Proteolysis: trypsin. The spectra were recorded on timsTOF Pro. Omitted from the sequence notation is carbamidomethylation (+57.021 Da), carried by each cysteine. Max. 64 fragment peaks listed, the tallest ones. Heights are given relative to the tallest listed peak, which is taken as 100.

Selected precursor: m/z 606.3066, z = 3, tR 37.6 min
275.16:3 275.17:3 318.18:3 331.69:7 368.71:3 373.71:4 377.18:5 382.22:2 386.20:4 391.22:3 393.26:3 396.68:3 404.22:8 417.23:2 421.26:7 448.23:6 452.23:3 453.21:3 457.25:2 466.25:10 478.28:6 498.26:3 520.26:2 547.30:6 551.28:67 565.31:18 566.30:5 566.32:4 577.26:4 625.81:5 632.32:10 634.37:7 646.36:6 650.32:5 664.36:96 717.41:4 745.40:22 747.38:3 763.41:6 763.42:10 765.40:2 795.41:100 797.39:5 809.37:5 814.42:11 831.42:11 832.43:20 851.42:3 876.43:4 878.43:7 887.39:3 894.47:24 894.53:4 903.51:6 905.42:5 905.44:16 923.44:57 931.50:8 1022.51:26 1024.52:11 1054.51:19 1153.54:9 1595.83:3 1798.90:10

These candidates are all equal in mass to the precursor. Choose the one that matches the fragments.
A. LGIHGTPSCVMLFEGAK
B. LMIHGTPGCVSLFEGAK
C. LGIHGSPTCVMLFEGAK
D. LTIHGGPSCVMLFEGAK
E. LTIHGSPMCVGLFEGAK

Answer: C, LGIHGSPTCVMLFEGAK.

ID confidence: secure, 99%
Fragment annotation: 275.17 y3+; 331.69 b7++; 386.20 y4-H2O+; 393.26 a4+; 404.22 y4+; 421.26 b4+; 453.21 b9-H2O++; 478.28 b5+; 547.30 b6-H2O+; 551.28 y5+; 565.31 b6+; 646.36 y6-H2O+; 664.36 y6+; 745.40 b8-H2O+; 763.41 b8+; 795.41 y7+; 894.47 y8+; 905.44 b9-H2O+; 923.44 b9+; 1022.51 b10+; 1054.51 y9+; 1153.54 b11+